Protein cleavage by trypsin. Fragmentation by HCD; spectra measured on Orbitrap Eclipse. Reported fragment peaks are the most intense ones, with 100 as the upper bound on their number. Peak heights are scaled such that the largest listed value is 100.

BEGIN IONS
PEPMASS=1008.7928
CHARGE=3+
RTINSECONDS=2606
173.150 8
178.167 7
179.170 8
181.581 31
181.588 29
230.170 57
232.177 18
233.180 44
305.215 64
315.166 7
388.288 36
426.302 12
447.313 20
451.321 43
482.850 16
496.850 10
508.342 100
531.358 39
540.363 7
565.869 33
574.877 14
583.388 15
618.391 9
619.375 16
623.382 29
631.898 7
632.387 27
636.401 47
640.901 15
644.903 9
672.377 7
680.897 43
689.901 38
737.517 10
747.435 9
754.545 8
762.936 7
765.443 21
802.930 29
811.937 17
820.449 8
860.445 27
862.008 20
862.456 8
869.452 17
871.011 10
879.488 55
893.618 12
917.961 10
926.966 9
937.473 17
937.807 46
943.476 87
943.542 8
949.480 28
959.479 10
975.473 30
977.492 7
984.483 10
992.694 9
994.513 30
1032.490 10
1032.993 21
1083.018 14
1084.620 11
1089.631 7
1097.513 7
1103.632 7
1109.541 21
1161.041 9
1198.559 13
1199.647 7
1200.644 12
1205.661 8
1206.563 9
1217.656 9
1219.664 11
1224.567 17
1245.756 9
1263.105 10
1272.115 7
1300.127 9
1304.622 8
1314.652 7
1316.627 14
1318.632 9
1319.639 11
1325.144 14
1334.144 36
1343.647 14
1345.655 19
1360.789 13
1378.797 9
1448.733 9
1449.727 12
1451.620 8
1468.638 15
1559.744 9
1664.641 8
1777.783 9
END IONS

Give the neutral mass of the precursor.
M = (m/z − 1.00728) × 3 = 3023.357 Da.

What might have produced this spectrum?
[+304.2071]-K[+304.2071]RVS[+79.9663]S[+79.9663]DDEDDDDNEQGK[+304.2071] (confidence 99%)

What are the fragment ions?
508.34: y2, 305.22: tag ion, 879.49: y5, 636.40: y3, 451.32: y1, 531.36: b4-H3PO4++, 994.51: y6, 1109.54: y7, 765.44: y4, 447.31: b2++, 1224.57: y8, 619.38: y3-NH3, 1468.64: y10, 893.62: b2, 737.52: b1, 496.85: b3++, 747.44: y4-H2O, 1206.56: y8-H2O, 618.39: y3-H2O, 992.69: b3, 862.46: y5-NH3, 1451.62: y10-NH3, 977.49: y6-NH3, 672.38: b6-H3PO4++

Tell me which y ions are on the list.
y1, y2, y3, y4, y5, y6, y7, y8 and y10.

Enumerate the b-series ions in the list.
b1, b2 and b3.

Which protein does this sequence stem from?
Translocation protein SEC63, putative (PF3D7_1318800, Q8IEC8), residues 601 to 617.

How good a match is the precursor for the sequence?
The calculated m/z equals 1008.7933; accordingly, the error equals -0.5 ppm.